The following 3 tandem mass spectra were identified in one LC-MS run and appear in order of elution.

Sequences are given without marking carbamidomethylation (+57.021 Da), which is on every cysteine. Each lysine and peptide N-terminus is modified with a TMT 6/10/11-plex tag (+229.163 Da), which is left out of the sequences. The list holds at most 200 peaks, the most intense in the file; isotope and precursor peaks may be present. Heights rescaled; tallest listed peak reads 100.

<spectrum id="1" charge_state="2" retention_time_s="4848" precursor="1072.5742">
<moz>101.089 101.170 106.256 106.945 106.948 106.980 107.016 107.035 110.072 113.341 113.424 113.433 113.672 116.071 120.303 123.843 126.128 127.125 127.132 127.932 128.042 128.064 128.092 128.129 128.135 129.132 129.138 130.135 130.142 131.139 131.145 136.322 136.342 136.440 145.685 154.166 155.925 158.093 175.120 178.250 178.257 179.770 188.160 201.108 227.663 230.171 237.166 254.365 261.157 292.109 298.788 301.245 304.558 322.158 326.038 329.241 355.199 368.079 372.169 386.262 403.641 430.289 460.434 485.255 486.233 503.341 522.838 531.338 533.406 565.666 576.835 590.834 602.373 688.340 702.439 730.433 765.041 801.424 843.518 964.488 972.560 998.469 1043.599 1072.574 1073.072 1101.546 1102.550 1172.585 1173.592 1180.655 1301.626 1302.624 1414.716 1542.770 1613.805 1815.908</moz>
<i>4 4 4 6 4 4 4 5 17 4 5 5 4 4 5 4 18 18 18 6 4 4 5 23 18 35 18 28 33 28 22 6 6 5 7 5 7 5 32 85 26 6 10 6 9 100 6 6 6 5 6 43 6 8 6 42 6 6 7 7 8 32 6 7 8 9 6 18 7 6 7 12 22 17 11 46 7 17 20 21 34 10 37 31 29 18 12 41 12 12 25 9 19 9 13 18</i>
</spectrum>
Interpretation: VTTAQLEAHYLAGGNVDR - 0.99
Formula: C90[13C]4H151N26[15N]O30
Theoretical neutral mass: 2143.1225 Da
Mass error: +5.3 ppm
Cleavages seen: 12 of 17
Peak identities: 175.120: y1, 688.340: y7, 801.424: y8, 964.488: y9, 1101.546: y10, 1172.585: y11, 1301.626: y12, 1414.716: y13, 1542.770: y14, 1613.805: y15, 1815.908: y17, 329.241: b1, 430.289: b2, 531.338: b3, 602.373: b4, 730.433: b5, 843.518: b6, 972.560: b7, 1043.599: b8, 1180.655: b9, 590.834: b9^2, 158.093: y1-NH3, 486.233: y4-NH3, 301.245: a1, 503.341: a3, 702.439: a5, 1072.574: parent^2, 372.169: internal AHY, 485.255: internal AHYL, 110.072: H immonium, 230.171: whole tag, 126.128: tag reporter, 127.125: tag reporter, 127.132: tag reporter, 128.129: tag reporter, 128.135: tag reporter, 129.132: tag reporter, 129.138: tag reporter, 130.135: tag reporter, 130.142: tag reporter, 131.139: tag reporter, 131.145: tag reporter, 1073.072: parent^2 M+1, 1102.550: y10 M+1, 1173.592: y11 M+1, 1302.624: y12 M+1

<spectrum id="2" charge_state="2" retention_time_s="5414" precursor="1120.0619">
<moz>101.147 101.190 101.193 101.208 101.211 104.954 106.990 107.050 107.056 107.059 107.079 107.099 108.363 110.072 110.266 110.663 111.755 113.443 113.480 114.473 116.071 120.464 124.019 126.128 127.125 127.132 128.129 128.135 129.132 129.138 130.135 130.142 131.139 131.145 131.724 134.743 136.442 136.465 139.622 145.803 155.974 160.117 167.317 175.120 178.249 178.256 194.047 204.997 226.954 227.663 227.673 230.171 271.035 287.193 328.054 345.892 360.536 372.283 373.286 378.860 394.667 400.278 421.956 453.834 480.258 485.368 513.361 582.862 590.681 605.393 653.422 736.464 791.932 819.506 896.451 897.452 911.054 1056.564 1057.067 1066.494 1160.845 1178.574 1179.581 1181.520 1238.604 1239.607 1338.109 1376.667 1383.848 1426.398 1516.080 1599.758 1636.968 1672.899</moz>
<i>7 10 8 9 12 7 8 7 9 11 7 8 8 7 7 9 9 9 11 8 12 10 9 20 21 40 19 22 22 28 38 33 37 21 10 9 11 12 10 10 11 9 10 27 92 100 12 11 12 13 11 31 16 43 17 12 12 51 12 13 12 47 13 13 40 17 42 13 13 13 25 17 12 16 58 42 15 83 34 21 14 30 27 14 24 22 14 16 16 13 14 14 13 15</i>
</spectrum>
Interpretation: GILM[Oxidation]GM[Oxidation]HNLDSSIESFAR - 0.90
Formula: C92[13C]4H156N25[15N]O31S2
Theoretical neutral mass: 2238.0976 Da
Mass error: +5.2 ppm
Cleavages seen: 7 of 17
Peak identities: 175.120: y1, 480.258: y4, 896.451: y8, 1238.604: y11, 287.193: b1, 400.278: b2, 513.361: b3, 653.422: b5-CH4SO, 372.283: a2, 485.368: a3, 110.072: H immonium, 230.171: whole tag, 126.128: tag reporter, 127.125: tag reporter, 127.132: tag reporter, 128.129: tag reporter, 128.135: tag reporter, 129.132: tag reporter, 129.138: tag reporter, 130.135: tag reporter, 130.142: tag reporter, 131.139: tag reporter, 131.145: tag reporter, 373.286: a2 M+1, 897.452: y8 M+1, 1239.607: y11 M+1

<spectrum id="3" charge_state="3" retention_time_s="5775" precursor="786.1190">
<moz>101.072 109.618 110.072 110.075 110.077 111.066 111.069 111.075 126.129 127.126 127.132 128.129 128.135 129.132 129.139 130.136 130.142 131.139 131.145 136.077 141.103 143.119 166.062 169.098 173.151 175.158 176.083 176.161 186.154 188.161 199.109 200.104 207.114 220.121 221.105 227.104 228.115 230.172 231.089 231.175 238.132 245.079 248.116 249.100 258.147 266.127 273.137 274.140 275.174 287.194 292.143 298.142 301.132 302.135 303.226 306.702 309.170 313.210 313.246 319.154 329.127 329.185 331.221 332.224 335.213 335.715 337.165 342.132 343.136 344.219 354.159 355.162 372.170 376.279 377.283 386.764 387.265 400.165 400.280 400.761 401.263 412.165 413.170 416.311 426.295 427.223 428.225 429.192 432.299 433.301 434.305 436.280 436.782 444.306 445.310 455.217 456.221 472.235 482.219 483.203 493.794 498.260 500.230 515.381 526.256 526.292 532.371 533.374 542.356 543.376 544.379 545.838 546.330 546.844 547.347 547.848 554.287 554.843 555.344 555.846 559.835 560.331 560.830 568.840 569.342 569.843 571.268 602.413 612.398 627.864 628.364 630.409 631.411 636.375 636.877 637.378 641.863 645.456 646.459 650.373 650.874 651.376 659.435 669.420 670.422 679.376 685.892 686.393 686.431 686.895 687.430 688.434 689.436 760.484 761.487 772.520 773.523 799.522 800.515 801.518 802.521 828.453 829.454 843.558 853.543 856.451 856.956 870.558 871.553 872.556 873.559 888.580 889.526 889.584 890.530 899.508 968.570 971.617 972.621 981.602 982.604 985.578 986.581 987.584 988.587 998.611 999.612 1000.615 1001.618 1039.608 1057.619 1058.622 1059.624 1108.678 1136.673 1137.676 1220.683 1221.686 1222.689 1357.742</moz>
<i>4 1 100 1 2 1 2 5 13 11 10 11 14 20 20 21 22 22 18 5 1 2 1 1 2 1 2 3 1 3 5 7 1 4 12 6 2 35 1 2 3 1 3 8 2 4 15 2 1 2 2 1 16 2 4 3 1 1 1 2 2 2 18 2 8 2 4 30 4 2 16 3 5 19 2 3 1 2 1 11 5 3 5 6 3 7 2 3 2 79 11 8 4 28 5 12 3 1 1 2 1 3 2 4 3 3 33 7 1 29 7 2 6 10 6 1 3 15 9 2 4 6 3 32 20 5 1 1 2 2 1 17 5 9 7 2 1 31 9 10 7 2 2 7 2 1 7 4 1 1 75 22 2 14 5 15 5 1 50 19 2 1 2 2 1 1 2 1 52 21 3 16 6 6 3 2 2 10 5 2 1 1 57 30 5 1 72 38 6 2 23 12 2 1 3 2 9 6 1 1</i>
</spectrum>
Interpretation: TIVSGIAQHYAPEDLVGK - 0.99
Formula: C101[13C]8H176N24[15N]2O31
Theoretical neutral mass: 2355.3204 Da
Mass error: +6.3 ppm
Cleavages seen: 17 of 17
Peak identities: 376.279: y1, 433.301: y2, 532.371: y3, 645.456: y4, 760.484: y5, 889.526: y6, 986.581: y7, 493.794: y7^2, 1057.619: y8, 1220.683: y9, 1357.742: y10, 679.376: y10^2, 331.221: b1, 444.306: b2, 543.376: b3, 630.409: b4, 687.430: b5, 800.515: b6, 871.553: b7, 999.612: b8, 1136.673: b9, 568.840: b9^2, 650.373: b10^2, 685.892: b11^2, 856.451: b14^2, 968.570: y7-H2O, 1039.608: y8-H2O, 426.295: b2-H2O, 612.398: b4-H2O, 669.420: b5-H2O, 853.543: b7-H2O, 981.602: b8-H2O, 559.835: b9-H2O^2, 560.331: b9-NH3^2, 641.863: b10-NH3^2, 303.226: a1, 416.311: a2, 515.381: a3, 602.413: a4, 659.435: a5, 772.520: a6, 843.558: a7, 971.617: a8, 1108.678: a9, 141.103: internal AP-CO, 169.098: internal AP, 199.109: internal PE-CO, 200.104: internal AQ, 227.104: internal PE, 238.132: internal QH-CO, 245.079: internal ED, 258.147: internal SGI, 266.127: internal QH, 273.137: internal HY-CO, 298.142: internal APE, 301.132: internal HY, 329.185: internal SGIA, 337.165: internal AQH, 342.132: internal PED, 372.170: internal HYA, 413.170: internal APED, 429.192: internal QHY, 455.217: internal PEDL, 500.230: internal AQHY, 554.287: internal PEDLV, 101.072: Q immonium, 110.072: H immonium, 136.077: Y immonium, 230.172: whole tag, 126.129: tag reporter, 127.126: tag reporter, 127.132: tag reporter, 128.129: tag reporter, 128.135: tag reporter, 129.132: tag reporter, 129.139: tag reporter, 130.136: tag reporter, 130.142: tag reporter, 131.139: tag reporter, 131.145: tag reporter, 231.175: whole tag M+1, 274.140: internal HY-CO M+1, 302.135: internal HY M+1, 332.224: b1 M+1, 343.136: internal PED M+1, 377.283: y1 M+1, 434.305: y2 M+1, 445.310: b2 M+1, 456.221: internal PEDL M+1, 533.374: y3 M+1, 544.379: b3 M+1, 560.830: b9-NH3^2 M+1, 569.342: b9^2 M+1, 569.843: b9^2 M+2, 631.411: b4 M+1, 646.459: y4 M+1, 650.874: b10^2 M+1, 651.376: b10^2 M+2, 670.422: b5-H2O M+1, 686.393: b11^2 M+1, 686.895: b11^2 M+2, 688.434: b5 M+1, 689.436: b5 M+2, 761.487: y5 M+1, 773.523: a6 M+1, 801.518: b6 M+1, 802.521: b6 M+2, 856.956: b14^2 M+1, 872.556: b7 M+1, 873.559: b7 M+2, 890.530: y6 M+1, 972.621: a8 M+1, 982.604: b8-H2O M+1, 987.584: y7 M+1, 988.587: y7 M+2, 1000.615: b8 M+1, 1001.618: b8 M+2, 1058.622: y8 M+1, 1059.624: y8 M+2, 1137.676: b9 M+1, 1221.686: y9 M+1, 1222.689: y9 M+2

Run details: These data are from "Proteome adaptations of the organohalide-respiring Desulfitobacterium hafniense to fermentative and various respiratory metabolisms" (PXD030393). Sampled organism(s): Desulfitobacterium hafniense DCB-2. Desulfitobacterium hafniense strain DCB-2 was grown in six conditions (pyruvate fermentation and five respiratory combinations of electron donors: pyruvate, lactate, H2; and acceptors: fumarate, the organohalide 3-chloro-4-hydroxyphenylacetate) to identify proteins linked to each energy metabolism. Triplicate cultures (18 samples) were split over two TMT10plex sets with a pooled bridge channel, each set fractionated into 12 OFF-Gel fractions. Recorded for this sample: strain: DCB-2; material: cells; extract: OFF-Gel peptide fraction; fraction: 05. Digested with trypsin. Spectra were recorded on Orbitrap Fusion Lumos using HCD fragmentation.